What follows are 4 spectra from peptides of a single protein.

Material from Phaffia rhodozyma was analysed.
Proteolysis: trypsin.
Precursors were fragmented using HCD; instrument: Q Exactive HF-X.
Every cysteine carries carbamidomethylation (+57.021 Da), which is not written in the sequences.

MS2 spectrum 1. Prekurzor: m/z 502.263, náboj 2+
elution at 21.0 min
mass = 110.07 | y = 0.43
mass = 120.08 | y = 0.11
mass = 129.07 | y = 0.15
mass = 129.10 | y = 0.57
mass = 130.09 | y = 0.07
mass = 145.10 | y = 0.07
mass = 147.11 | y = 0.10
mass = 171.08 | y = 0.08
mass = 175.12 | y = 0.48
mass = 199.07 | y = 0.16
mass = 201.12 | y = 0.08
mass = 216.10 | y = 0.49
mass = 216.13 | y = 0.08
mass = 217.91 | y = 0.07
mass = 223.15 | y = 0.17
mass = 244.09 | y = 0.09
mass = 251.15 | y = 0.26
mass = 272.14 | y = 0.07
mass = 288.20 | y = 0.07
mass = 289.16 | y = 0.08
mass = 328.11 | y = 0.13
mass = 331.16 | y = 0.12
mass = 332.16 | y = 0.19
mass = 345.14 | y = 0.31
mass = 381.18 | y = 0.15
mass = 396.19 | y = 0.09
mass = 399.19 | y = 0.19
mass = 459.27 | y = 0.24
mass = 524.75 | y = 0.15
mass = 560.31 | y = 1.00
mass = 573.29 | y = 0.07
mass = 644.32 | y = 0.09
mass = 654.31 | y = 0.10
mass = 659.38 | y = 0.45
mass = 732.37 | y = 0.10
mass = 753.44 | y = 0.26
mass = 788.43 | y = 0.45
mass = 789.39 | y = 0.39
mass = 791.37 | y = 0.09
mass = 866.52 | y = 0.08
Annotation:
175.12 y1
289.16 y2
459.27 y4
560.31 y5
659.38 y6
788.43 y7
216.10 b2
345.14 b3
272.14 y2-NH3
199.07 b2-NH3
328.11 b3-NH3
201.12 internal VT
244.09 internal NE
ID: TNEVTGINR (99%)

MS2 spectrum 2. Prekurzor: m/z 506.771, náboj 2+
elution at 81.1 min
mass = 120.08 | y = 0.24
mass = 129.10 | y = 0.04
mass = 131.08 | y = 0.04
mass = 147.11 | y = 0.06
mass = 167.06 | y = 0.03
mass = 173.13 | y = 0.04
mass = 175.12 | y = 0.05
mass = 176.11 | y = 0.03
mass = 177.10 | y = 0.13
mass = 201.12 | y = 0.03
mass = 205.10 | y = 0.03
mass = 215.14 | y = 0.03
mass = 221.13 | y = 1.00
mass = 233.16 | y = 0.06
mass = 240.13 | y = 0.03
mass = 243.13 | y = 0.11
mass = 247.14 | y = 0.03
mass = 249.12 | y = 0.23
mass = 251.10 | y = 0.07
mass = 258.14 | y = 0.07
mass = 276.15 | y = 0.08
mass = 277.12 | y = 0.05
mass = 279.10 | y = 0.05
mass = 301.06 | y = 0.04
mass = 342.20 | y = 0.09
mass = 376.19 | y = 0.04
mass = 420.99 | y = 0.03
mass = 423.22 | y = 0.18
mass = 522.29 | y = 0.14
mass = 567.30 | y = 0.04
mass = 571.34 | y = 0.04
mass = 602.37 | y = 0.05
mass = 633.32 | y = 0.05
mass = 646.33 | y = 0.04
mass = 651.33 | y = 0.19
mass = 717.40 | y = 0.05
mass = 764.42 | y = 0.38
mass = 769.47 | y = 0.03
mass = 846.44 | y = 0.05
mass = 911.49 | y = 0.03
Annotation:
147.11 y1
276.15 y2
423.22 y3
522.29 y4
651.33 y5
764.42 y6
911.49 y7
249.12 b2
129.10 y1-H2O
258.14 y2-H2O
633.32 y5-H2O
221.13 a2
215.14 internal IE-CO
243.13 internal IE
247.14 internal VF
277.12 internal FE
342.20 internal IEV
376.19 internal EVF
120.08 immonium F
ID: TFIEVFEK (99%)

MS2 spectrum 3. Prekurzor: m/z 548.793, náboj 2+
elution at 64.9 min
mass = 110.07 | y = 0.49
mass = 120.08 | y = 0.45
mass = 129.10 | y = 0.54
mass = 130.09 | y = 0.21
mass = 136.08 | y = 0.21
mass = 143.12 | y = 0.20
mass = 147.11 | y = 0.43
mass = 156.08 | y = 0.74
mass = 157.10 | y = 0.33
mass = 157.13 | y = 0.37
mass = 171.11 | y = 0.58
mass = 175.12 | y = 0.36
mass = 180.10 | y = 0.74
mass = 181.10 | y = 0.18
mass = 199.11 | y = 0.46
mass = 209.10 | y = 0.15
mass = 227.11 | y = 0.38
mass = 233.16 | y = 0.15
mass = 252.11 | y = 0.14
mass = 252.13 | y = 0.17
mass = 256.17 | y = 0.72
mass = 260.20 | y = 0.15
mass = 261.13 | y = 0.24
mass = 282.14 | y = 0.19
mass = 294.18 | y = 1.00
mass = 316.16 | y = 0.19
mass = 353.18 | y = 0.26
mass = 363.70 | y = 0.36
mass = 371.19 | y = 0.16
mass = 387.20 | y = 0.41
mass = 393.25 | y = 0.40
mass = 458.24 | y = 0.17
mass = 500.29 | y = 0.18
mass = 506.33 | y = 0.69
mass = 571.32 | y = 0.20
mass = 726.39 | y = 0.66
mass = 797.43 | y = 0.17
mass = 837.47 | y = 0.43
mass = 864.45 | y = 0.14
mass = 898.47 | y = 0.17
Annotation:
156.08 y1
227.11 y2
726.39 y7
363.70 y7++
797.43 y8
898.47 y9
199.11 b2
371.19 b4
209.10 y2-H2O
181.10 b2-H2O
282.14 b3-H2O
353.18 b4-H2O
171.11 a2
256.17 internal AAI
316.16 internal APF
387.20 internal APFA
500.29 internal PFAAI
571.32 internal PFAAIA
110.07 immonium H
120.08 immonium F
ID: TPTAPFAAIAH (99%)

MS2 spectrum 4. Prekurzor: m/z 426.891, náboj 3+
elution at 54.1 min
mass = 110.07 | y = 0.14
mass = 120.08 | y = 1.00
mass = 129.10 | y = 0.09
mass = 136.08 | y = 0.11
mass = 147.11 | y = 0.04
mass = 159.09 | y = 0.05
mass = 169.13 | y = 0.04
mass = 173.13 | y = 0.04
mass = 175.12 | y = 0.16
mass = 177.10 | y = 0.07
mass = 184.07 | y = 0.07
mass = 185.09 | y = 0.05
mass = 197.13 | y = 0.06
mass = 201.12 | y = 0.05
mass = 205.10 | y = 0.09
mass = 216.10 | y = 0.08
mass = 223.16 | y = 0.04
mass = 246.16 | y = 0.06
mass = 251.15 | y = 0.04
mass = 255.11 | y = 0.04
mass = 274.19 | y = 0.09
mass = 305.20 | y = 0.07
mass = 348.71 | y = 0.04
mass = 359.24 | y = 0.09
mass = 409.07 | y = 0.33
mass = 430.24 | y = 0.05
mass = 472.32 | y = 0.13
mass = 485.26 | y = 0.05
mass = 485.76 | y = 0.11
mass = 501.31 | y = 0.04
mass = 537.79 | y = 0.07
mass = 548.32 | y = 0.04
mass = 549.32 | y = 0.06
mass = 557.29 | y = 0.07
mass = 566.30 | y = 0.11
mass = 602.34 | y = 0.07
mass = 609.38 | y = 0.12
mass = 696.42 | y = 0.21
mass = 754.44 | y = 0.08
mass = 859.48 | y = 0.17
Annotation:
175.12 y1
246.16 y2
359.24 y3
472.32 y4
609.38 y5
305.20 y5++
696.42 y6
348.71 y6++
859.48 y7
430.24 y7++
537.79 y9++
566.30 y10++
205.10 b2
485.26 y8-H2O++
485.76 y8-NH3++
557.29 y10-H2O++
177.10 a2
216.10 internal SQ
223.16 internal HL-CO
251.15 internal HL
110.07 immonium H
120.08 immonium F
136.08 immonium Y
ID: FGSQYSHLIAR (99%)

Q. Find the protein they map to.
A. GMP synthase [glutamine-hydrolyzing] (A0A0F7SW37).

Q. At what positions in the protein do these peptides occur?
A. FGSQYSHLIAR (22-32), TPTAPFAAIAH (165-175), TFIEVFEK (320-327), TNEVTGINR (519-527).

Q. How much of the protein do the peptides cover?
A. Coverage 7% (39/543 residues).